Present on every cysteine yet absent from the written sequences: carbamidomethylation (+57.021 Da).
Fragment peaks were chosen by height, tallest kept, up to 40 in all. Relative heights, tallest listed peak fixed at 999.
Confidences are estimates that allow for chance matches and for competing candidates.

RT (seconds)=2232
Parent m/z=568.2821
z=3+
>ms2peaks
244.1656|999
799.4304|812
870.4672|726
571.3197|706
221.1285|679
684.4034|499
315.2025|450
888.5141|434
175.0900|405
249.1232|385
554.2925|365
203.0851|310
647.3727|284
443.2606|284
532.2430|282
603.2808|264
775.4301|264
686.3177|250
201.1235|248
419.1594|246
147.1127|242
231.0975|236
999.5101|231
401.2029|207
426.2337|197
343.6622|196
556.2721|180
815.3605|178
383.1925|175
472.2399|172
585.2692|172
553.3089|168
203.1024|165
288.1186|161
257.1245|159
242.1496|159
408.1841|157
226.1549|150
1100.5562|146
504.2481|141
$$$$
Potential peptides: {"MATDLATEADIQQAPK": 0.99}
Calculated monoisotopic mass: 1701.8244 Da | Mass error: +0.1 ppm | Share of listed intensity explained: 73% | Cleavages seen: 13 of 15 | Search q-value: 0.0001 | Protein match: Translation initiation factor IF-3 (infC, P72874) | Residues: 147-162 | Measured neutral mass: 1701.824 Da | Order not shown by the fragments: M1-A2, T3-D4
Matched peaks: y_1 147.1127 | a_2 175.0900 | b_2 203.0851 | int(TE-CO) 203.1024 | y_2-H2O 226.1549 | int(TE) 231.0975 | int(IQ) 242.1496 | y_2 244.1656 | int(QQ) 257.1245 | int(ATD) 288.1186 | y_3 315.2025 | int(ATDL) 401.2029 | b_4 419.1594 | y_4-NH3 426.2337 | y_4 443.2606 | a_5 504.2481 | b_5 532.2430 | y_5-NH3 554.2925 | y_5 571.3197 | b_6-H2O 585.2692 | b_6 603.2808 | y_6 684.4034 | b_7-H2O 686.3177 | y_7 799.4304 | b_8-H2O 815.3605 | y_8 870.4672 | y_9 999.5101 | y_10 1100.5562

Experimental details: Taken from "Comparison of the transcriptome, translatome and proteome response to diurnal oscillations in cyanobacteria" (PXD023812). The material is from Synechocystis sp. PCC 6803 substr. GT-I. Sample conditions: strain: PCC 6803 substrain GT-I; material: cells; medium: BG-11; setting: turbidostat photobioreactor, artificial day-night light regime, 7% CO2. For digestion, trypsin was used. The peptide ions were fragmented by HCD; the mass spectrometer was Q Exactive HF.